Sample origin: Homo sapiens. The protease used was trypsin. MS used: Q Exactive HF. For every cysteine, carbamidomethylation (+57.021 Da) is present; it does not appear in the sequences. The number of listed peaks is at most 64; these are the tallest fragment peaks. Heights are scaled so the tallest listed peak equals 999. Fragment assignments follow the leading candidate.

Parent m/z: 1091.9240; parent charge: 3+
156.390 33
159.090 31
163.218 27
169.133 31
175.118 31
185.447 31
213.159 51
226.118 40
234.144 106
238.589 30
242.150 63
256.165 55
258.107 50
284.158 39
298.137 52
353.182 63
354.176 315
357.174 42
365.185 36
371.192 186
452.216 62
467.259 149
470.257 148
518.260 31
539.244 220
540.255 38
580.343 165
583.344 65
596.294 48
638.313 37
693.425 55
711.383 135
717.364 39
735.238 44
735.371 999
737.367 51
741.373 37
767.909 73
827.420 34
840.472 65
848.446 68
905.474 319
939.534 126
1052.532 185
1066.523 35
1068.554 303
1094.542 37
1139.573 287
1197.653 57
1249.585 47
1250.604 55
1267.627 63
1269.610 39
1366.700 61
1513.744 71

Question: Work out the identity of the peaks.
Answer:
* 234.144 = y2
* 365.185 = y3
* 452.216 = y4
* 539.244 = y5
* 638.313 = y6
* 735.371 = y7
* 848.446 = y8
* 905.474 = y9
* 1052.532 = y10
* 1139.573 = y11
* 1267.627 = y12
* 1366.700 = y13
* 1513.744 = y14
* 213.159 = b2
* 470.257 = b5
* 583.344 = b6
* 1068.554 = b10
* 717.364 = y7-H2O
* 518.260 = y10-NH3++
* 1250.604 = y12-NH3
* 226.118 = internal PQ
* 242.150 = internal LQ
* 256.165 = internal AAL
* 258.107 = internal DAA
* 284.158 = internal PVS
* 354.176 = internal PQQ
* 357.174 = internal LQD
* 371.192 = internal DAAL
* 467.259 = internal PQQL
* 580.343 = internal PQQLL
* 693.425 = internal PQQLLL

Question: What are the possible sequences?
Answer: {"LVDAALQDLEPQQLLLFVQSFGIPVSSMSK": "high"}

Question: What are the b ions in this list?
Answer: b2, b5, b6 and b10.

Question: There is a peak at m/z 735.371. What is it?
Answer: What appears at m/z 735.371 is y7, namely the last 7 residues (PVSSMSK), charge 1+.

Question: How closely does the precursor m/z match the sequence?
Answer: theoretical_mz=1091.9195; error=+4.1 ppm.

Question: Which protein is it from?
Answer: Integrator complex subunit 1 (INTS1, Q8N201), residues 1231 to 1260.